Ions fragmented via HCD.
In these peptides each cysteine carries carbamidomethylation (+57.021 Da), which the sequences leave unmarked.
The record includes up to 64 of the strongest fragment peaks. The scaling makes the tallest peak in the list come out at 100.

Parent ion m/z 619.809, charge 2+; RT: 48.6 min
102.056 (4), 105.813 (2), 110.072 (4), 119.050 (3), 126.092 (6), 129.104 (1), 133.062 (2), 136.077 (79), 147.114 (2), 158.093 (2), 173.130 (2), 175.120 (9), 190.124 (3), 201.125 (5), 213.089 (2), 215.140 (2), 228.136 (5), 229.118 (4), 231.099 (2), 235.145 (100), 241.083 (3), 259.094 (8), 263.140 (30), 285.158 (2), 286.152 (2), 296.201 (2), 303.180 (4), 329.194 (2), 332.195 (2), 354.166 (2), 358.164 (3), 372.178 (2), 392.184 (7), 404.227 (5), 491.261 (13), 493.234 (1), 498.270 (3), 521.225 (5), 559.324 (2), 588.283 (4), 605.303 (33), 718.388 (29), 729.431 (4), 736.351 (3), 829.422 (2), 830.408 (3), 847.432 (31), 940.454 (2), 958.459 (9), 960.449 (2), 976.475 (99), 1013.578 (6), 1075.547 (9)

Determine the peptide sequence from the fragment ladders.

The precursor sits at m/z 619.809 with charge 2+, so the neutral mass is 1237.603 Da.

Series: y; read from: C-terminus; start: water plus a proton (19.018):
y1 175.120: +156.102 = R
y2 303.180: +128.060 = Q
y3 404.227: +101.047 = T
y4 491.261: +87.034 = S
y5 605.303: +114.042 = N
y6 718.388: +113.085 = L/I
y7 847.432: +129.044 = E
y8 976.475: +129.043 = E
y9 1075.547: +99.072 = V
The gap from the last y ion to the whole peptide (MH+) is 163.06, which corresponds to Y

Take a proton (1.007) as the start and read the b series from the N-terminus:
b2 263.140: +262.133 = a gap that may be V + Y (this step gives no order)
b3 392.184: +129.044 = E
b4 521.225: +129.041 = E

The matching peptide is YVEELNSTQR; 1237.594 Da is its calculated mass. Note that the steps do not separate L from I.

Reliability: very strong, 99%
Annotated peaks:
| m/z | ion |
|---|---|
| 102.056 | imm E |
| 136.077 | imm Y |
| 158.093 | y1-NH3 |
| 175.120 | y1 |
| 201.125 | int VE-CO |
| 228.136 | int LN |
| 229.118 | int VE |
| 231.099 | int EE-CO |
| 235.145 | a2 |
| 241.083 | int EE-H2O |
| 259.094 | int EE |
| 263.140 | b2 |
| 286.152 | y2-NH3 |
| 303.180 | y2 |
| 354.166 | int EEL-H2O |
| 358.164 | int VEE |
| 372.178 | int EEL |
| 392.184 | b3 |
| 404.227 | y3 |
| 491.261 | y4 |
| 493.234 | a4 |
| 521.225 | b4 |
| 588.283 | y5-NH3 |
| 605.303 | y5 |
| 718.388 | y6 |
| 829.422 | y7-H2O |
| 830.408 | y7-NH3 |
| 847.432 | y7 |
| 958.459 | y8-H2O |
| 976.475 | y8 |
| 1075.547 | y9 |